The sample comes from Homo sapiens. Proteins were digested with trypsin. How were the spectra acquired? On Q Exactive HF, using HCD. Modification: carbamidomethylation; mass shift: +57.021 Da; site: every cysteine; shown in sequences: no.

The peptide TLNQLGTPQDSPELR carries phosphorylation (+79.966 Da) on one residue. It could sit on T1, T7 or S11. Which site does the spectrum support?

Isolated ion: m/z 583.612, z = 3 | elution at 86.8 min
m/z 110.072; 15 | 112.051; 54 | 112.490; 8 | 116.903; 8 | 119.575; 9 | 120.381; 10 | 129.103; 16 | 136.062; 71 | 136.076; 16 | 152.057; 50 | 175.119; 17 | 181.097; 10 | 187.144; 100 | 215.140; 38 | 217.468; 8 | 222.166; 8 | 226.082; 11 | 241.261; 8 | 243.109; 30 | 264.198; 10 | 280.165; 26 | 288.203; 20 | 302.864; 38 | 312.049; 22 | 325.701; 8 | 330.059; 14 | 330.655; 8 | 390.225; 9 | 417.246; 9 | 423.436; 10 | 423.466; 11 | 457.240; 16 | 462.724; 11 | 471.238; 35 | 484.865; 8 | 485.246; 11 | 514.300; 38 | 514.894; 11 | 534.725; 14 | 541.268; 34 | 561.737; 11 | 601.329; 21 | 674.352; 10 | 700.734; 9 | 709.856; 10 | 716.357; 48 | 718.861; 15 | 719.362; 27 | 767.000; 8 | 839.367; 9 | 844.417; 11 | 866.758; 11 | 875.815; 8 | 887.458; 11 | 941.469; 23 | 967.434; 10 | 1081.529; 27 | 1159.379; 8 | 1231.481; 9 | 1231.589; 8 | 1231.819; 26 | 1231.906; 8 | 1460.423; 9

The modification sits at T7, so the peptide is TLNQLGT[Phospho]PQDSPELR. Localization to T7 is in line with y8++ at 471.238, y6 at 716.357 and y8 at 941.469; localization to S11 is not. Placement on T7 fits b2 at 215.140 and b4 at 457.240; placement on T1 does not.

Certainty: 0.99
Fragment annotation: {"y1": 175.119, "a2": 187.144, "b2": 215.140, "internal NQ": 243.109, "y2": 288.203, "y3": 417.246, "b4": 457.240, "y8-NH3++": 462.724, "y8++": 471.238, "y4": 514.300, "y10-H3PO4++": 541.268, "y5": 601.329, "y6": 716.357, "y13-H3PO4++": 718.861, "y7": 844.417, "y8": 941.469, "y10-H3PO4": 1081.529}